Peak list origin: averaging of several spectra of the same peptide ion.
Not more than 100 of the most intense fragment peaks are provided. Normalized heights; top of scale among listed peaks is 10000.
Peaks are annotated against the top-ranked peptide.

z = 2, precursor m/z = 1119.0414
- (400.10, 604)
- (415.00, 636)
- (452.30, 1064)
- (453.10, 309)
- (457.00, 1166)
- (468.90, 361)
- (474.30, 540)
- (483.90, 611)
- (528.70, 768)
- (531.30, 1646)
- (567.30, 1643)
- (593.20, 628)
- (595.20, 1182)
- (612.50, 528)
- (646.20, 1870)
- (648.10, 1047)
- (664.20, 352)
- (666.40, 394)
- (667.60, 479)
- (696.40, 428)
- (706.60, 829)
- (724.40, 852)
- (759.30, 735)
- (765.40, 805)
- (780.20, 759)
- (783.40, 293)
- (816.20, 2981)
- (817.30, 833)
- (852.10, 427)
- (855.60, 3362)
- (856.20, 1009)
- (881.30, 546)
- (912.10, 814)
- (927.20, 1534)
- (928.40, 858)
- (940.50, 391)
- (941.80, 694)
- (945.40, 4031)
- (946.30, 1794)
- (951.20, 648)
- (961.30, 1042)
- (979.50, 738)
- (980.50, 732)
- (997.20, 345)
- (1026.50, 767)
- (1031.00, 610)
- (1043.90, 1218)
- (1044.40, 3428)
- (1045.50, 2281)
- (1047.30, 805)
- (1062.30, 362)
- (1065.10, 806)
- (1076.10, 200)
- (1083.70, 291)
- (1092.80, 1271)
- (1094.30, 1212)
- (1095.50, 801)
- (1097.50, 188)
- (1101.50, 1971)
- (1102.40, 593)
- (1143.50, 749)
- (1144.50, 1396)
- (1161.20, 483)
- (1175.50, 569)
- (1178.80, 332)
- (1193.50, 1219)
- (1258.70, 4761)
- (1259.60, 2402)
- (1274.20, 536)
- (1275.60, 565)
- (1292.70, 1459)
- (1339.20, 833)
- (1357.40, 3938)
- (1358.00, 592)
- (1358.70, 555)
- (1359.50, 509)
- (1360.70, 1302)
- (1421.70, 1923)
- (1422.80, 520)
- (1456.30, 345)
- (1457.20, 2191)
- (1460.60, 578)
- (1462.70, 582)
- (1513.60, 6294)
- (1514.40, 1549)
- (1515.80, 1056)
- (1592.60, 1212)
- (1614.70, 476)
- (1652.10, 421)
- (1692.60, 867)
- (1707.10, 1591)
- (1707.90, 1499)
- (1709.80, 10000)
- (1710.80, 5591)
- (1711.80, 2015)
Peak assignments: {"474.30": "y4", "531.30": "y5 +G", "646.20": "y6 +D", "759.30": "y7 +L", "816.20": "y8 +G", "945.40": "y9 +E", "1044.40": "y10 +V", "1143.50": "y11 +V", "1258.70": "y12 +D", "1357.40": "y13 +V", "1513.60": "y15 +GV", "1709.80": "y17 +PV", "855.60": "y17++", "912.10": "y18++ +L", "940.50": "y19++ +G", "415.00": "b4", "724.40": "b7 +LPV", "979.50": "b10 +GVV", "1193.50": "b12 +DV", "1292.70": "b13 +V", "1421.70": "b14 +E", "1707.10": "b17 +GLD", "1026.50": "y10-H2O", "1175.50": "b12-H2O", "1460.60": "b15-H2O", "696.40": "a7", "817.30": "y8 isotope", "946.30": "y9 isotope", "1045.50": "y10 isotope", "1259.60": "y12 isotope", "1422.80": "b14 isotope", "1514.40": "y15 isotope", "1707.90": "b17 isotope", "1710.80": "y17 isotope"}
Peptide candidates:
#1 LEDGLPVGVVDVVEGLDGC[+57.0215]HSA, 99%
Share of listed intensity explained: 60%
From protein: 6-phosphogluconolactonase (pgl, P52697)
Residues: 111-132
Organism: Escherichia coli
Order taken from the database: L1-D3, P6-V7, G8-V9, C19-A22

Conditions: Origin (species): Escherichia coli. Method used for fragmentation: CID. Expect fragment mass errors of up to 0.5 m/z.